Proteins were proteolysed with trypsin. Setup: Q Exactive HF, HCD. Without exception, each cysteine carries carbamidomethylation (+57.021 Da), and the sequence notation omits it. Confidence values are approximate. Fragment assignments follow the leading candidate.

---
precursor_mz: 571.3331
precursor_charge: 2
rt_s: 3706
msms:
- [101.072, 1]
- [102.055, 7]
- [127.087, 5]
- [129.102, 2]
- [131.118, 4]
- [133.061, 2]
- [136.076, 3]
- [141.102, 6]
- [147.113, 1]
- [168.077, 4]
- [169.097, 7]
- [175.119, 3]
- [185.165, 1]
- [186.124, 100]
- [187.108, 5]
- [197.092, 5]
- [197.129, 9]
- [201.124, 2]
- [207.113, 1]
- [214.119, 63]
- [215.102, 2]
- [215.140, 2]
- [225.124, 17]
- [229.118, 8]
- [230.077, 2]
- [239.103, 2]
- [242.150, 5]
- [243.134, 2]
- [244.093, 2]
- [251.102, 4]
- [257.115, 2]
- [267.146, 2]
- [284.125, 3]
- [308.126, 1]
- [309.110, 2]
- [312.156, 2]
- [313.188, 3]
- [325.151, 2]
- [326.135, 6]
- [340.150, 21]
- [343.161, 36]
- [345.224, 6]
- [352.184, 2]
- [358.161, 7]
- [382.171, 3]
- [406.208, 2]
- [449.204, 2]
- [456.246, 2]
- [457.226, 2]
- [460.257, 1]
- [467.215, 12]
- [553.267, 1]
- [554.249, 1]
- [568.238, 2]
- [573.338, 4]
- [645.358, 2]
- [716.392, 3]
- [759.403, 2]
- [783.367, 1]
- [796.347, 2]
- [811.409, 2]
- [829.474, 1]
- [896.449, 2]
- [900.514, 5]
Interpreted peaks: y1 +K (147.113), y6 (645.358), y7 +A (716.392), y8 +I (829.474), y9 +A (900.514), b2 +LQ (242.150), b3 +A (313.188), y1-H2O (129.102), b2-NH3 (225.124), Imm-Q (101.072), Imm-E (102.055)
Rank 1: LQAIAGQLAEK, probability 90%
PTMs: none; Calculated mass: 1140.6503 Da; Share of listed intensity explained: 11%; Bond coverage: 5 of 10; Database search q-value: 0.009; Precursor neutral mass: 1140.652 Da